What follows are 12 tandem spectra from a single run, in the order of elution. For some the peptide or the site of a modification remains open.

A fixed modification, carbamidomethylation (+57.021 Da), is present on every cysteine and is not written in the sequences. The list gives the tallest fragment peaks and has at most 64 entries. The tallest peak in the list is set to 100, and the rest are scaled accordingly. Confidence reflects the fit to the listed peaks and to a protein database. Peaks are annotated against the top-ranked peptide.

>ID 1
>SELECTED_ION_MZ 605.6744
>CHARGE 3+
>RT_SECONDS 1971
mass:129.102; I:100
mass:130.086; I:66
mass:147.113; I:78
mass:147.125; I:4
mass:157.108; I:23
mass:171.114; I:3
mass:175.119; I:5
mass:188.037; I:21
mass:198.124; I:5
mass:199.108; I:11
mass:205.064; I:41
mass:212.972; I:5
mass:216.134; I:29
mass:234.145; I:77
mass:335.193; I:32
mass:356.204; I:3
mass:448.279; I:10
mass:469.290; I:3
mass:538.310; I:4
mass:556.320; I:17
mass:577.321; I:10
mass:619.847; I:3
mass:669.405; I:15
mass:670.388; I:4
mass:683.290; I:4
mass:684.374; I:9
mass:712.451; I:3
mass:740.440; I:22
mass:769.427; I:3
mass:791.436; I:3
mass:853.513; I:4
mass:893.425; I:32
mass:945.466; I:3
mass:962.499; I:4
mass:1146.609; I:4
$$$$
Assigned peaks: 147.11 is y_1 +K; 234.15 is y_2 +S; 335.19 is y_3 +T; 448.28 is y_4 +I; 577.32 is y_5 +E; 962.50 is y_8 +NRD; 1146.61 is y_10 +AI; 356.20 is b_3 +RQA; 469.29 is b_4 +I; 556.32 is b_5 +S; 669.41 is b_6 +L; 740.44 is b_7 +A; 853.51 is b_8 +I; 619.85 is b_11^2 +NRD; 684.37 is b_12^2 +E; 791.44 is b_14^2 +IT; 129.10 is y_1-H2O; 130.09 is y_1-NH3; 216.13 is y_2-H2O; 945.47 is y_8-NH3; 538.31 is b_5-H2O; 712.45 is a_7
Top hit: RQAISLAINRDEITSK
Estimated probability: 99%
Other possibilities: none in contention
Matched intensity: 75% | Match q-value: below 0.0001

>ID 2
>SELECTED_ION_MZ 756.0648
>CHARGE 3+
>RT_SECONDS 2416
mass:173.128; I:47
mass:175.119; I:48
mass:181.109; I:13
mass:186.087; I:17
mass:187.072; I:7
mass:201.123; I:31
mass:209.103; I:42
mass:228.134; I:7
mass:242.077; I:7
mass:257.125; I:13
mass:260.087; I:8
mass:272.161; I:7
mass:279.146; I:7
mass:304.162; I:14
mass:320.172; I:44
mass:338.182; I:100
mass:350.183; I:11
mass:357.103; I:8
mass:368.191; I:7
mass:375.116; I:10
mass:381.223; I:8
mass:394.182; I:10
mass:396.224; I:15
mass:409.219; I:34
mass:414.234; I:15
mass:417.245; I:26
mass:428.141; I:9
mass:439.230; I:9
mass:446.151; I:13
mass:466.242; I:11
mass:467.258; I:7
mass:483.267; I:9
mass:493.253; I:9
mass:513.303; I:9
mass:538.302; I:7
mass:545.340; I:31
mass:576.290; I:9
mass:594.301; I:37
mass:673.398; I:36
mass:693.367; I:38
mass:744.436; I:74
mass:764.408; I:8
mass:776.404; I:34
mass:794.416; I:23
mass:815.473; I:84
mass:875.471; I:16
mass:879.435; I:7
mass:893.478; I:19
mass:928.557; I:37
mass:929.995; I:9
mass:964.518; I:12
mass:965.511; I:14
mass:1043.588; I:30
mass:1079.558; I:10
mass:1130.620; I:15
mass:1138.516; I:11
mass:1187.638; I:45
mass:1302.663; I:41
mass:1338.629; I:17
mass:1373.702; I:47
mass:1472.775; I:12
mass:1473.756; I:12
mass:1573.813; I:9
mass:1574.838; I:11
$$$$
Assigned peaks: 175.12 is y_1 +R; 304.16 is y_2 +E; 417.25 is y_3 +L; 545.34 is y_4 +K; 673.40 is y_5 +Q; 744.44 is y_6 +A; 815.47 is y_7 +A; 928.56 is y_8 +L; 1043.59 is y_9 +D; 1130.62 is y_10 +S; 1187.64 is y_11 +G; 1302.66 is y_12 +D; 1373.70 is y_13 +A; 1472.78 is y_14 +V; 1573.81 is y_15 +T; 201.12 is b_2 +SI; 338.18 is b_3 +H; 409.22 is b_4 +A; 466.24 is b_5 +G; 594.30 is b_6 +Q; 693.37 is b_7 +V; 794.42 is b_8 +T; 893.48 is b_9 +V; 964.52 is b_10 +A; 1079.56 is b_11 +D; 1338.63 is b_14 +GSD; 320.17 is b_3-H2O; 576.29 is b_6-H2O; 776.40 is b_8-H2O; 875.47 is b_9-H2O; 173.13 is a_2; 381.22 is a_4; 181.11 is internal HA-CO; 186.09 is internal GQ; 187.07 is internal AD; 209.10 is internal HA; 228.13 is internal QV; 242.08 is internal DGS-H2O; 257.13 is internal AGQ; 260.09 is internal DGS; 272.16 is internal TVA; 375.12 is internal DGSD; 394.18 is internal HAGQ
Top hit: SIHAGQVTVADGSDLAAQKLER
Estimated probability: 99%
Other possibilities: none in contention
Matched intensity: 85% | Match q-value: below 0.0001

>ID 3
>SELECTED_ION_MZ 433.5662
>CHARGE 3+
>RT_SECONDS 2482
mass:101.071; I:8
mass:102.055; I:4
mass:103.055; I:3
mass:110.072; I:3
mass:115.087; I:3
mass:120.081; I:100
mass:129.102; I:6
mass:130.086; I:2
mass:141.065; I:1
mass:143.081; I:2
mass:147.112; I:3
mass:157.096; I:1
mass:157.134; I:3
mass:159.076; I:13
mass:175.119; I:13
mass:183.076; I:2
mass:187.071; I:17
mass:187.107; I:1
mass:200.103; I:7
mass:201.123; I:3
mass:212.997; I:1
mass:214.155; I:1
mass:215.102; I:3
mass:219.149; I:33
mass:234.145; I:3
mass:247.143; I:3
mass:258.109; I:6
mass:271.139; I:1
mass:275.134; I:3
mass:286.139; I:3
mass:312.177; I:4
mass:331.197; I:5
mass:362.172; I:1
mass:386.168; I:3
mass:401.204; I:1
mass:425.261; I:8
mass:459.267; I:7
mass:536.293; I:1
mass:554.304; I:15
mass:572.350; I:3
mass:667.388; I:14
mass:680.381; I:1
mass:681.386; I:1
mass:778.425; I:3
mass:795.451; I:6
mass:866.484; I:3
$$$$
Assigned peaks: 175.12 is y_1 +R; 312.18 is y_2 +H; 425.26 is y_3 +L; 554.30 is y_4 +E; 667.39 is y_5 +I; 795.45 is y_6 +Q; 866.48 is y_7 +A; 247.14 is b_2 +FV; 362.17 is b_3 +D; 536.29 is y_4-H2O; 778.43 is y_6-NH3; 219.15 is a_2; 115.09 is internal AA-CO; 143.08 is internal AA; 159.08 is internal DA-CO; 187.07 is internal DA; 187.11 is internal VD-CO; 200.10 is internal AQ; 215.10 is internal VD; 258.11 is internal DAA; 271.14 is internal AAQ; 286.14 is internal VDA; 386.17 is internal DAAQ; 101.07 is imm. Q; 102.06 is imm. E; 110.07 is imm. H; 120.08 is imm. F
Top hit: FVDAAQIELHR
Estimated probability: 99%
Other possibilities: none in contention
Matched intensity: 85% | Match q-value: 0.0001

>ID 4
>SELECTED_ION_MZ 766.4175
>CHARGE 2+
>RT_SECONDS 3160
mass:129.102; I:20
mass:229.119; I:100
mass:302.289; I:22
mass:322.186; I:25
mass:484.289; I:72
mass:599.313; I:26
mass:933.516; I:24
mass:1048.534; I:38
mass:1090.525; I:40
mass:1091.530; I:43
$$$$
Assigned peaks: 933.52 is y_9; 1048.53 is y_10 +D; 484.29 is b_4; 599.31 is b_5 +D
Top hit: RVLDDVSFTVAPGR
Estimated probability: 60%
Other possibilities: none in contention

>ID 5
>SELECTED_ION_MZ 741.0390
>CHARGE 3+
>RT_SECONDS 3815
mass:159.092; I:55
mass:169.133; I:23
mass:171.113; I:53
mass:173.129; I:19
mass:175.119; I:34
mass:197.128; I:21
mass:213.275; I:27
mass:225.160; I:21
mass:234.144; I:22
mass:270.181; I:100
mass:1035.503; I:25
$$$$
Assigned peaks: 234.14 is y_2 +SK; 1035.50 is y_9; 171.11 is b_2 +GL; 270.18 is b_3 +V
Top hit: GLVAPGSSTTAMLTVQNETESK
Estimated probability: 60%
Other possibilities: none in contention

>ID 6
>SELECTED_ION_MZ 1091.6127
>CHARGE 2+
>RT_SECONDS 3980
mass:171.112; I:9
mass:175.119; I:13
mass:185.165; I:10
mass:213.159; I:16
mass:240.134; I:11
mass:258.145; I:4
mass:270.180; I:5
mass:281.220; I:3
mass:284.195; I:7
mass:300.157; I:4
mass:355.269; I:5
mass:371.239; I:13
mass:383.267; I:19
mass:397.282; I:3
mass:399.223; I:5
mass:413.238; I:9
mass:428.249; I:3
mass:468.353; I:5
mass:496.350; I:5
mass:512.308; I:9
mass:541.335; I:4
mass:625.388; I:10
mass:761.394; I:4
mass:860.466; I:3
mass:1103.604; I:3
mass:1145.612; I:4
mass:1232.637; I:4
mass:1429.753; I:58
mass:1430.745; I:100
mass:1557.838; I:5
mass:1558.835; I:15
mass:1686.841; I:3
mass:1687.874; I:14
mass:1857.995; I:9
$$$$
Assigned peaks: 175.12 is y_1 +R; 371.24 is y_3 +PV; 761.39 is y_7; 860.47 is y_8 +V; 1429.75 is y_14; 1557.84 is y_15 +K; 213.16 is b_2 +VL; 383.27 is b_4 +IG; 496.35 is b_5 +L; 625.39 is b_6 +E; 185.17 is a_2; 355.27 is a_4; 468.35 is a_5; 284.20 is internal LIG; 300.16 is internal GLE; 397.28 is internal LIGL; 413.24 is internal IGLE; 428.25 is internal GLEK; 1430.75 is y_14+i
Top hit: VLIGLEKPTSGQVVFGGEPVR
Estimated probability: 90%
Other possibilities: none in contention
Matched intensity: 74% | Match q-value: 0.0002

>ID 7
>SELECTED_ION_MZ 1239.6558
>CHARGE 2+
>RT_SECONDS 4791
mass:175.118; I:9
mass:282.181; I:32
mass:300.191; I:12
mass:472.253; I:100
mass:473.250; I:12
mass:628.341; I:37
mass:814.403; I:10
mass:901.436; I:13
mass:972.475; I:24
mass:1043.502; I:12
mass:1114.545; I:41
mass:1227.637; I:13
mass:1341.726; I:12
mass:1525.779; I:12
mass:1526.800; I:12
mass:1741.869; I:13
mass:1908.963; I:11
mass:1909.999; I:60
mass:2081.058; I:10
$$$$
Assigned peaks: 175.12 is y_1 +R; 472.25 is y_4 +PAE; 628.34 is y_6 +GV; 814.40 is y_8 +AD; 901.44 is y_9 +S; 972.48 is y_10 +A; 1043.50 is y_11 +A; 1114.55 is y_12 +A; 1227.64 is y_13 +I; 1525.78 is y_16 +NAL; 1908.96 is y_20; 300.19 is b_3 +VTV; 282.18 is b_3-H2O
Top hit: VTVVGNPANTNALIAAASADGVPAER
Estimated probability: 90%
Other possibilities: none in contention
Matched intensity: 73% | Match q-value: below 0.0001

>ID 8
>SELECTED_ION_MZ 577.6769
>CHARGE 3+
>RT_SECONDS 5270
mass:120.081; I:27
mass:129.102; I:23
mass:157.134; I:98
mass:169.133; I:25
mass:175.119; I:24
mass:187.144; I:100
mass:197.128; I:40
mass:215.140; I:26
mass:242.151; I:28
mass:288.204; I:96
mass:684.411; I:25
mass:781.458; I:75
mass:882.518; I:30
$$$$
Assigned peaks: 175.12 is y_1 +R; 288.20 is y_2 +I; 684.41 is y_6; 781.46 is y_7 +P; 882.52 is y_8 +T; 242.15 is b_3 +ALG; 157.13 is a_2; 169.13 is internal VP-CO; 197.13 is internal VP
Top hit: ALGAVPVLQTPPAIDIR
Estimated probability: 90%
Other possibilities: none in contention
Matched intensity: 72% | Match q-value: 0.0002

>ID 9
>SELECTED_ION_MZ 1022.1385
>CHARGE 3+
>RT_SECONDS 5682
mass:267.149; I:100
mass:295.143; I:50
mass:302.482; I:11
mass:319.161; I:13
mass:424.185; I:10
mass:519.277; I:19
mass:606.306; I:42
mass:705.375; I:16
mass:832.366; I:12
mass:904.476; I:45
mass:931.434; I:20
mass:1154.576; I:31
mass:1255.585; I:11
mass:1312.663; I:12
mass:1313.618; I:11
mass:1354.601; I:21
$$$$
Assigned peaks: 319.16 is y_3 +GDK; 519.28 is y_5 +SL; 606.31 is y_6 +S; 705.38 is y_7 +V; 904.48 is y_9 +AQ; 1154.58 is y_11 +SY; 1312.66 is y_13 +GT; 295.14 is b_2 +FF; 424.19 is b_3 +E; 1354.60 is b_11; 267.15 is a_2
Top hit: FFEPAFYHTDVPDWGTSYAQVSSLGDK
Estimated probability: 90%
Other possibilities: none in contention
Matched intensity: 85% | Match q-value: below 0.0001

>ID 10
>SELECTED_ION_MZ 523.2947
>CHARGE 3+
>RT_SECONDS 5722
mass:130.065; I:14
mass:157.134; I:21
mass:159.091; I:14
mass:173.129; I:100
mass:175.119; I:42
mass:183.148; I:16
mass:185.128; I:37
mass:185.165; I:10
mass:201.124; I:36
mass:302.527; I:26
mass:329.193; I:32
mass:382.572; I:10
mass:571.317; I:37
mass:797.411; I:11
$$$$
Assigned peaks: 175.12 is y_1 +R; 329.19 is y_3 +PG; 571.32 is y_5 +EL; 185.13 is b_2 +AL; 157.13 is a_2; 173.13 is internal TV-CO; 201.12 is internal TV
Top hit: ALVADLVDTVELPGR
Estimated probability: 90%
Other possibilities: none in contention
Matched intensity: 75% | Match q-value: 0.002

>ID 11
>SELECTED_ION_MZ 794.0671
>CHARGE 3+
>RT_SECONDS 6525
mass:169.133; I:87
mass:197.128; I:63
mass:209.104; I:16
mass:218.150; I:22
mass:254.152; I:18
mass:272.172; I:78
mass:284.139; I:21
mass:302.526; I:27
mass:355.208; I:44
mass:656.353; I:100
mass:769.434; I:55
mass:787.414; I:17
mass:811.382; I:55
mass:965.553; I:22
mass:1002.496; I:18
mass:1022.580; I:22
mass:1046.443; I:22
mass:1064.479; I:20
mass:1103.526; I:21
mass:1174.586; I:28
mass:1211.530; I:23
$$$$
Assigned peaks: 218.15 is y_2 +AK; 355.21 is y_3 +H; 656.35 is y_6 +GIM; 769.43 is y_7 +L; 965.55 is y_9 +PV; 1022.58 is y_10 +G; 1064.48 is b_9; 1211.53 is b_10 +F; 1046.44 is b_9-H2O; 169.13 is internal PV-CO; 197.13 is internal PV; 209.10 is internal HA
Top hit: EGSYFHLTEFFGPVLGIMHAK
Estimated probability: 90%
Other possibilities: none in contention
Matched intensity: 64% | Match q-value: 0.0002

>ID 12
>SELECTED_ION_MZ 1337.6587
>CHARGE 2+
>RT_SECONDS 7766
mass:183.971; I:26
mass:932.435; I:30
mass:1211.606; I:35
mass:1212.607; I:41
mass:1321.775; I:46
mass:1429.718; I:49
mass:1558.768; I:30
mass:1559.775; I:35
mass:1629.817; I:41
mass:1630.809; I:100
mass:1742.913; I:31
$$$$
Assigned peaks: 1211.61 is y_11; 1429.72 is y_13 +FA; 1558.77 is y_14 +E; 1629.82 is y_15 +A; 1742.91 is y_16 +L; 932.44 is b_9; 1212.61 is y_11+i; 1559.78 is y_14+i
Top hit: ALGMTSEEILAEFAGYTSIEETLAK
Estimated probability: 60%
Other possibilities: none in contention

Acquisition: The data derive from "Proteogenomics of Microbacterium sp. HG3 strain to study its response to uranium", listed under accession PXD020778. The sample originates from Microbacterium sp. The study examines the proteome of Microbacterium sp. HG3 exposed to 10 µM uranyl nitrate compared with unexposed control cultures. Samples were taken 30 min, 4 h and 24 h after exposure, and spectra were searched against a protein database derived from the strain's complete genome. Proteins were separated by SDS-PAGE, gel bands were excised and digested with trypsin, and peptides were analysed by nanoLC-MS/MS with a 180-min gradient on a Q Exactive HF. Conditions of this sample: strain: HG3. The protease used was trypsin. Which instrument? Q Exactive HF.